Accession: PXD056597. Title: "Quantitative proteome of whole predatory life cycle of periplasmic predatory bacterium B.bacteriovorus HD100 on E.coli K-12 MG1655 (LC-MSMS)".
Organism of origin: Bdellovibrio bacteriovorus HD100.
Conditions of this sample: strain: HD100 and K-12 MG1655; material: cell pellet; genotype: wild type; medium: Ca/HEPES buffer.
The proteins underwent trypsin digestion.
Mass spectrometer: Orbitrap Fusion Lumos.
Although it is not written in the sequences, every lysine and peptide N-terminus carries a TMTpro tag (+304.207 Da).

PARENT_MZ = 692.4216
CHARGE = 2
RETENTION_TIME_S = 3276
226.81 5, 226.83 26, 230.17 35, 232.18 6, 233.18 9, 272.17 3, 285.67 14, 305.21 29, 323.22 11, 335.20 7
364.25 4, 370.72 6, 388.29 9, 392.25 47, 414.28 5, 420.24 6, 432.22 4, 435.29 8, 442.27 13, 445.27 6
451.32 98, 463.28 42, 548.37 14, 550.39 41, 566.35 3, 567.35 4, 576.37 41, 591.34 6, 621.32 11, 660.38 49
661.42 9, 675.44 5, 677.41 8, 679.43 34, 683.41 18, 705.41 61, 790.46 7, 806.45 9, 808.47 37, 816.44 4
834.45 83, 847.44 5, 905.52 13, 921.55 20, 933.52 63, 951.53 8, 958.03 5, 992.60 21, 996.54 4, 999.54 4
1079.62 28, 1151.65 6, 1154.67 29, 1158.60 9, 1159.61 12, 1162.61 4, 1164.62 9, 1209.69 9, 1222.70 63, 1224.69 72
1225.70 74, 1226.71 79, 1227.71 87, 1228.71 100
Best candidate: SALEEVK
Reliability: low, 50%
Runners-up: SAIEEVK [low, 50%]
Leucine and isoleucine cannot be told apart here.
Peak annotations, taking the likeliest candidate: 451.32: y1+; 834.45: b5+; 933.52: b6+; 705.41: b4+; 392.25: b1+; 463.28: b2+; 550.39: y2+; 576.37: b3+; 808.47: y4+; 679.43: y3+; 305.21: tag ion; 992.60: y6+; 921.55: y5+; 683.41: parent-H2O++; 548.37: a3+; 905.52: a6+; 661.42: y3-H2O+; 806.45: a5+; 677.41: a4+; 435.29: a2+; 790.46: y4-H2O+; 445.27: b2-H2O+; 364.25: a1+; 816.44: b5-H2O+